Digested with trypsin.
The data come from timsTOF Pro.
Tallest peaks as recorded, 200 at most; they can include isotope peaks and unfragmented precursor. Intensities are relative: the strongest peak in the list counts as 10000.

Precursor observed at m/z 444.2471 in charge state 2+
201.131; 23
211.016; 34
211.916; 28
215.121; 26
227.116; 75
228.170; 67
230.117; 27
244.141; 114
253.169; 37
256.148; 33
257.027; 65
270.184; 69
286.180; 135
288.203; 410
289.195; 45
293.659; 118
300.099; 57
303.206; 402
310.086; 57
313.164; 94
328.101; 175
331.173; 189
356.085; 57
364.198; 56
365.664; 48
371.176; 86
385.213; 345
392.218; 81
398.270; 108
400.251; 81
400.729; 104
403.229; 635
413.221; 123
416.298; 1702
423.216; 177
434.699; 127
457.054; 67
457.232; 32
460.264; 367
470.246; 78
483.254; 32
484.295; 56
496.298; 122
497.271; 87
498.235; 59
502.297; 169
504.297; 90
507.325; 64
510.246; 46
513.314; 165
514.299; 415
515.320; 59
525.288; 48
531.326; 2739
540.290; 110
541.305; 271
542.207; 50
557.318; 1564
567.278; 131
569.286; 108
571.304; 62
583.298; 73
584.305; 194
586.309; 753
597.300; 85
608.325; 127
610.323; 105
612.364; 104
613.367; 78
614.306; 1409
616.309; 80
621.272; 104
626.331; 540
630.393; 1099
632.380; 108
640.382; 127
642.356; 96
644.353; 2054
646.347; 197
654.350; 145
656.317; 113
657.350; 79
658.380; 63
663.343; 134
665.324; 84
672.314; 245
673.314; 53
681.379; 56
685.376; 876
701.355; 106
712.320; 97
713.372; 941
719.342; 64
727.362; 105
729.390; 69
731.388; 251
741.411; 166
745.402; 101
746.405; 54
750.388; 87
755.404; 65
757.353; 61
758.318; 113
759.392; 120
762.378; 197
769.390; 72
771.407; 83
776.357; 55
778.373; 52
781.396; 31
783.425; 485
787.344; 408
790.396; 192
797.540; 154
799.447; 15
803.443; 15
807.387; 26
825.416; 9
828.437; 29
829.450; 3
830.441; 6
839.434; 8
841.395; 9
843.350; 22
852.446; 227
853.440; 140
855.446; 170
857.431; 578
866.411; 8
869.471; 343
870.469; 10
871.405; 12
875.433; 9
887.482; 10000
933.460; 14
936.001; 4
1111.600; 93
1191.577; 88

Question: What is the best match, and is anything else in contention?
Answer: SRSPWVR
Estimated confidence: 99%

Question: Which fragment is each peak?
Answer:
460.264 → y3
557.318 → y4
644.353 → y5
400.729 → y6^2+
244.141 → b2
331.173 → b3
614.306 → b5
713.372 → b6
540.290 → y4-NH3
783.425 → y6-NH3
392.218 → y6-NH3^2+
227.116 → b2-NH3
313.164 → b3-H2O
586.309 → a5
685.376 → a6
887.482 → prec

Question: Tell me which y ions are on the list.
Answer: y3, y4, y5 and y6.